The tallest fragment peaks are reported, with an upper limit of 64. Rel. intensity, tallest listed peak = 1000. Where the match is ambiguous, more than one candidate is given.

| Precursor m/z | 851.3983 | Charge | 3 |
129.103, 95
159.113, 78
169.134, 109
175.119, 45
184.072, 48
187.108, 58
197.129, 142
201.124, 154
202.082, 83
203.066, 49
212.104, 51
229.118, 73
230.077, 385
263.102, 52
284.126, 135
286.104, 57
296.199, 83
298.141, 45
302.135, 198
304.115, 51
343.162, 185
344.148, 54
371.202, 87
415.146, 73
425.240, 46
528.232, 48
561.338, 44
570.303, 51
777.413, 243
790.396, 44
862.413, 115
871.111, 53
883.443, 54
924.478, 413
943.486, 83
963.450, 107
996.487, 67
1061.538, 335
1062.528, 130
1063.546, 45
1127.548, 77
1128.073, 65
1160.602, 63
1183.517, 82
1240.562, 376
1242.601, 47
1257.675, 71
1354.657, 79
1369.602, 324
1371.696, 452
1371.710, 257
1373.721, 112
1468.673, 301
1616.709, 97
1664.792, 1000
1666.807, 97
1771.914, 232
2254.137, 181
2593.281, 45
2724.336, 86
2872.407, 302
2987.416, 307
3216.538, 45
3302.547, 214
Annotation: 371.20 -> y3 +HSK | 570.30 -> y5 +QA | 862.41 -> y7 +YE | 963.45 -> y8 +T | 1240.56 -> y11 +GGY | 1369.60 -> y12 +E | 1468.67 -> y13 +V | 1664.79 -> y15 +PV | 230.08 -> b2 +ND | 343.16 -> b3 +I | 129.10 -> y1-H2O | 202.08 -> a2 | 286.10 -> int. TDS-H2O | 296.20 -> int. PVV | 304.12 -> int. TDS | 425.24 -> int. PVVE
Ranked matches:
- NDIETDSIPVVEGGYTYEQAHSK: firm, 99%
Elemental formula: C110H166N28O42
Calculated monoisotopic mass: 2551.1714 Da
Intensity explained: 36%
Cleavages seen: 10 of 22
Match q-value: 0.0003
Protein's organism: Trichoplusia ni
Observed mass: 2551.173 Da

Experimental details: Species in the dataset: Spodoptera frugiperda and Trichoplusia ni. Sample conditions: strain: High Five; material: cells; extract: tryptic peptides, high pH reversed-phase prefractionated; method: MaxQuant Andromeda peak list, HCD FTMS. Digest: trypsin. Multiply charged fragments may be listed at their singly charged m/z, since the data were charge-deconvoluted.